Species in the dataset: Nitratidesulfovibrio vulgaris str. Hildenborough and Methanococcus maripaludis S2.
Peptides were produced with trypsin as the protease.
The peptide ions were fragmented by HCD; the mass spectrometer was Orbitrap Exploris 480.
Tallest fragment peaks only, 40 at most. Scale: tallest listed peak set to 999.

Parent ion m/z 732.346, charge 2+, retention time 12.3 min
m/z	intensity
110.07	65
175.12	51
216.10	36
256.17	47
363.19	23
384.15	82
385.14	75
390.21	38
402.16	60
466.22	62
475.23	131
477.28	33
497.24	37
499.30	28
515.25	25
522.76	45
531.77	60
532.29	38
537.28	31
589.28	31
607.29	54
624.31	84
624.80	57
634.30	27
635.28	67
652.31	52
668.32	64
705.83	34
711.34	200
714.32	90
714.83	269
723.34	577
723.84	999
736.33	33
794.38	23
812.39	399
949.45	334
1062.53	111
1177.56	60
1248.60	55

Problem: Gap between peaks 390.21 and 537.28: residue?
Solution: The separation is 147.07, consistent with phenylalanine (F) at residue mass 147.07.

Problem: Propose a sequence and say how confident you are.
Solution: QSADLHTSSFSQR
Match confidence: 90%

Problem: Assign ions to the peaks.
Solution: 110.07 -> imm H; 175.12 -> y1; 216.10 -> b2; 384.15 -> b4-H2O; 385.14 -> b4-NH3; 390.21 -> y3; 402.16 -> b4; 466.22 -> y8-H2O++; 475.23 -> y8++; 497.24 -> b5-H2O; 515.25 -> b5; 522.76 -> y9-H2O++; 531.77 -> y9++; 537.28 -> y4; 607.29 -> y5-NH3; 624.31 -> y5; 624.80 -> y11++; 634.30 -> b6-H2O; 635.28 -> b6-NH3; 652.31 -> b6; 668.32 -> y12++; 711.34 -> y6; 723.34 -> parent-H2O++; 723.84 -> parent-NH3++; 736.33 -> b7-NH3; 794.38 -> y7-H2O; 812.39 -> y7; 949.45 -> y8; 1062.53 -> y9; 1177.56 -> y10; 1248.60 -> y11

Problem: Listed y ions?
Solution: y1, y3, y4, y5, y6, y7, y8, y9, y10, y11 and y12.

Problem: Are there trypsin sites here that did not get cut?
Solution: None present.